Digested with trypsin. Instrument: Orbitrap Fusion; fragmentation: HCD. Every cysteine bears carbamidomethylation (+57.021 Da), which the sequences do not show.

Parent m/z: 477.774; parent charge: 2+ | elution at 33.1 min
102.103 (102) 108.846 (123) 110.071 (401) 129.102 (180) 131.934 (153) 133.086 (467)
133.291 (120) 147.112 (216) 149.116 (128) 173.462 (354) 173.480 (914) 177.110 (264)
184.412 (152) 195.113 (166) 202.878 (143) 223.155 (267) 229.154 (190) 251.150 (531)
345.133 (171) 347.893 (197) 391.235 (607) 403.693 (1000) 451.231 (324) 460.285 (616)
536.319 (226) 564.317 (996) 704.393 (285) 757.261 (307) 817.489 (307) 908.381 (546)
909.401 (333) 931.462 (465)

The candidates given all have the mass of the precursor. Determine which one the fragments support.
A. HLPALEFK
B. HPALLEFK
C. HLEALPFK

Answer: C
Matched b and y ions stand at 4 for A, 2 for B and 7 for C.

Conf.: secure
Assignments: 110.07 [Imm-H] | 129.10 [y1-18] | 147.11 [y1] | 223.16 [a2] | 251.15 [b2] | 391.24 [y3] | 451.23 [b4] | 536.32 [a5] | 564.32 [b5] | 704.39 [y6] | 817.49 [y7]